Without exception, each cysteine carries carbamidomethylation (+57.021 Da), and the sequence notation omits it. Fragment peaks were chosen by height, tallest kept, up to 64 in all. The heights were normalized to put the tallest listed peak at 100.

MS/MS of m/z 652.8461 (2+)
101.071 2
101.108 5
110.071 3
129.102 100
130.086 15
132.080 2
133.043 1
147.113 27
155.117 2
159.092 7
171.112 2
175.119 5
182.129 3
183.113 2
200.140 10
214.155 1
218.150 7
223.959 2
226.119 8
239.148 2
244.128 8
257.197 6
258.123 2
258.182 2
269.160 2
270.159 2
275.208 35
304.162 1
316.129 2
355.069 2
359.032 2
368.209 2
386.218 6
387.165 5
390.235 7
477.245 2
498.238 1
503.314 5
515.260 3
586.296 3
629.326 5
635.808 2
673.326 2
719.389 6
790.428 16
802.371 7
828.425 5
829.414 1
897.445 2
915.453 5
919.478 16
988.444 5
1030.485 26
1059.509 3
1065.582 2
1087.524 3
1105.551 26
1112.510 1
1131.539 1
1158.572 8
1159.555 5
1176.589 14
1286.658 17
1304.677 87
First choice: KAWEASEIDKK
Certainty: very high, 99%
Chemical formula: C58H93N15O19
Calculated mass: 1303.6772 Da
Mass error: +0.3 ppm
Share of listed intensity explained: 85%
From protein: Large ribosomal subunit protein eL14 domain-containing protein (BJF96_g8771, A0A2J8E1S0)
Residues: 88-98
Organism: Verticillium dahliae
Neutral mass: 1303.678 Da
Order not shown by the fragments: none
Peak annotations: {"a1": 101.108, "y1-H2O": 129.102, "y1-NH3": 130.086, "y1": 147.113, "immonium W": 159.092, "b2-H2O": 182.129, "b2-NH3": 183.113, "b2": 200.140, "internal DK": 244.128, "y2-H2O": 257.197, "internal AW": 258.123, "y2-NH3": 258.182, "y2": 275.208, "internal WE": 316.129, "b3-H2O": 368.209, "b3": 386.218, "internal AWE": 387.165, "y3": 390.235, "b4-NH3": 498.238, "y4": 503.314, "b4": 515.260, "b5": 586.296, "b6": 673.326, "y6": 719.389, "y7": 790.428, "b7": 802.371, "b8-H2O": 897.445, "b8": 915.453, "y8": 919.478, "b9": 1030.485, "y9-H2O": 1087.524, "y9": 1105.551, "b10": 1158.572, "y10-NH3": 1159.555, "y10": 1176.589, "precursor": 1304.677}

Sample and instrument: Species sampled: Verticillium dahliae JR2. Recorded for this sample: strain: JR2; material: mycelium; medium: simulated xylem medium; time: 2 days; extract: GFP pull-down eluate. The digesting enzyme was trypsin. MS instrument: Q Exactive HF. Note that fragments of known charge are reported as if singly charged.